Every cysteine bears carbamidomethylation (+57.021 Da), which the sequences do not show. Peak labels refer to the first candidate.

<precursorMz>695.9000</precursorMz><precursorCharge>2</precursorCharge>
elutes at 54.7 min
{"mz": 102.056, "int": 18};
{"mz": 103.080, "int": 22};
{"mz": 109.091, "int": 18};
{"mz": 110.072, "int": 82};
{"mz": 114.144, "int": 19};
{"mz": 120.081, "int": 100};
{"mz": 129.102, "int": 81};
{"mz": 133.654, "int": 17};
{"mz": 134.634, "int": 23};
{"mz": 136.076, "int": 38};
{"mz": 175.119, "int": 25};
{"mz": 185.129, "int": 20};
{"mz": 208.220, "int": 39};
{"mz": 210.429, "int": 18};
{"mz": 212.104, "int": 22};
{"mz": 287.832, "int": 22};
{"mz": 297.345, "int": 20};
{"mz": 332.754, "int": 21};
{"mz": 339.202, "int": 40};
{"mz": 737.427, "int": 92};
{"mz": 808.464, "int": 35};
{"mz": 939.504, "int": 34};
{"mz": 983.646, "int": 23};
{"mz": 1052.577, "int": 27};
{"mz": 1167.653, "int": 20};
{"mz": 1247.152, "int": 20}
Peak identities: 175.119 y1; 339.202 b3; 737.427 y7; 808.464 y8; 939.504 y9
Sequence: LPQLMAPTPPGLR [probable]
Theoretical neutral mass: 1389.7802 Da; Mass error: +3.7 ppm; Backbone bonds with an ion: 5 of 12; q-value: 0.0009; From protein: Dedicator of cytokinesis protein 6 (DOCK6, Q96HP0); Location: 2022-2034; Species: Homo sapiens

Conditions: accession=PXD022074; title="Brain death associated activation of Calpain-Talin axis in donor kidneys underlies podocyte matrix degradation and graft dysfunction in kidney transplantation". The sample was obtained from Homo sapiens. Proteolysis was carried out with trypsin. Instrument used: Q Exactive HF.